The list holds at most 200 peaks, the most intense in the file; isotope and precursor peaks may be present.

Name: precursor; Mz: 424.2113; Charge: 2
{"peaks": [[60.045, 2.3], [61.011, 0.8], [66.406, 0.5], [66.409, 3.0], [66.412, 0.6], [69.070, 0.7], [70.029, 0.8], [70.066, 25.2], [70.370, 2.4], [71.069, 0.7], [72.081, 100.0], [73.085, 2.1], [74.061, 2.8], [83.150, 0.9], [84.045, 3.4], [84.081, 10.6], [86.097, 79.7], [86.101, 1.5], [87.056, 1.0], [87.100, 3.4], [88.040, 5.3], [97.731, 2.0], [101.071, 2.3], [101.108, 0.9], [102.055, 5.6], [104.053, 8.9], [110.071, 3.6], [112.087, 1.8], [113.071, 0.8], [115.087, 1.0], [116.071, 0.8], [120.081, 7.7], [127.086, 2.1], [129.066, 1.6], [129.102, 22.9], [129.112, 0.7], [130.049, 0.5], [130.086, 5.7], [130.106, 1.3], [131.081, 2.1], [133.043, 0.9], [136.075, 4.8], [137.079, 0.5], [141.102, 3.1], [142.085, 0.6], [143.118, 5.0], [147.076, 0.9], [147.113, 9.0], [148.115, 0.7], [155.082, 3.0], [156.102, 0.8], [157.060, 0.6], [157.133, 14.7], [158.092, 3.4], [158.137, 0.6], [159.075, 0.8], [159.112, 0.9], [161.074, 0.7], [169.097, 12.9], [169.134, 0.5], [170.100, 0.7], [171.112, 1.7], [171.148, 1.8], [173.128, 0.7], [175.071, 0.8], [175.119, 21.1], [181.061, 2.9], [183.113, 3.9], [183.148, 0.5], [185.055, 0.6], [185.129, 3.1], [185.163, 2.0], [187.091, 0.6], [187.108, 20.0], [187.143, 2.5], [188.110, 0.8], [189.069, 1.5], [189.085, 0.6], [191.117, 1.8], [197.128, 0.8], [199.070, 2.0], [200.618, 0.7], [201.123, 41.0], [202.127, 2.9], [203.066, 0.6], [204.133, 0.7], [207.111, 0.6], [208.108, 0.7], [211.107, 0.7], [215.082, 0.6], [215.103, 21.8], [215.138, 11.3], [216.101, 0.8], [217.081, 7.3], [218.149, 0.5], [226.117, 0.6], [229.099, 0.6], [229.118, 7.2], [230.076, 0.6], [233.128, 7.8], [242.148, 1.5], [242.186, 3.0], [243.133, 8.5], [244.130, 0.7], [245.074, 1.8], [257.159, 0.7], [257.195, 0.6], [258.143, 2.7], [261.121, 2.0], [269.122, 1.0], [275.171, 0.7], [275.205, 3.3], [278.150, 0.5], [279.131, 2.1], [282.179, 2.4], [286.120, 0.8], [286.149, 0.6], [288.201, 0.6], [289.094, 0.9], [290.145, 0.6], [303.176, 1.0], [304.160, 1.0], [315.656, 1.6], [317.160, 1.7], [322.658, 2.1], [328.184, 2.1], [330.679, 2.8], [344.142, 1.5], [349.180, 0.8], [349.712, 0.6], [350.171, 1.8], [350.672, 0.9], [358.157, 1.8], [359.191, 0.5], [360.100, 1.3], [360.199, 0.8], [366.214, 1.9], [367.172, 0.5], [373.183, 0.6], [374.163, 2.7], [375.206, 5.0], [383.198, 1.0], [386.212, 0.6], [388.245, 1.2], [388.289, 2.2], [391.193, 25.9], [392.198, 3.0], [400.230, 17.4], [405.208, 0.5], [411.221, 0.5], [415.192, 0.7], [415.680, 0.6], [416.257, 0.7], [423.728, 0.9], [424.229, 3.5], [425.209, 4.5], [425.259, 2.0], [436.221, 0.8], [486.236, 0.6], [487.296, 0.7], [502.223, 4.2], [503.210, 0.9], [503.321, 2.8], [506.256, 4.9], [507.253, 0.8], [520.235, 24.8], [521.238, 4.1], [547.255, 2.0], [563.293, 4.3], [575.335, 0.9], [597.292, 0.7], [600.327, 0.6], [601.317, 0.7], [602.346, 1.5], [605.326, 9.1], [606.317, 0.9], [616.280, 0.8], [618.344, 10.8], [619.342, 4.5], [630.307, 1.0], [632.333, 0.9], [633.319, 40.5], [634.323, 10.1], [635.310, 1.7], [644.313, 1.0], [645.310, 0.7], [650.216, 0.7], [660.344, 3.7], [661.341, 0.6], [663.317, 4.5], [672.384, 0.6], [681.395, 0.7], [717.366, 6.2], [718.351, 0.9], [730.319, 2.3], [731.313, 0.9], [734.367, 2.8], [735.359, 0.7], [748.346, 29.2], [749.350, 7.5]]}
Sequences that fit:
1) VDLESER (confidence 99%)
Calculated monoisotopic mass: 846.4083 Da
Precursor error: -0.3 ppm
Bonds covered: 6 of 6
Taxon: Mus musculus
Measured neutral mass: 846.408 Da
Residues whose order the peaks leave open: none
Peak assignments: 60.045 (imm S), 72.081 (imm V), 73.085 (imm V isotope), 84.045 (imm E-H2O), 86.097 (imm L/I), 87.100 (imm L/I isotope), 88.040 (imm D), 102.055 (imm E), 112.087 (imm R-NH3), 129.112 (imm R), 158.092 (y1-NH3), 175.119 (y1), 187.108 (a2), 188.110 (a2 isotope), 189.085 (internal ES-CO), 199.070 (internal ES-H2O), 215.103 (b2), 215.138 (internal LE-CO), 217.081 (internal ES), 243.133 (internal LE), 286.149 (y2-H2O), 304.160 (y2), 317.160 (y5++), 328.184 (b3), 373.183 (y3-H2O), 374.163 (y3-NH3), 391.193 (y3), 392.198 (y3 isotope), 502.223 (y4-H2O), 503.210 (y4-NH3), 520.235 (y4), 521.238 (y4 isotope), 633.319 (y5), 634.323 (y5 isotope), 731.313 (y6-NH3), 748.346 (y6), 749.350 (y6 isotope)
Probable co-eluting peptide: DIDDLKK, charge 2, m/z 423.73; its peaks: 147.113 (y1), 229.118 (b2), 275.205 (y2), 344.142 (b3), 388.289 (y3), 503.321 (y4), 618.344 (y5)

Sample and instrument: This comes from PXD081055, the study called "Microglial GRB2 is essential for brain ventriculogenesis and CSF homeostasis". The sample under study is from Mus musculus. Conditions of this sample: material: whole brain; genotype: wild type (Grb2 fl/fl control). Protease used: trypsin. Spectra were recorded on Q Exactive Plus using HCD fragmentation.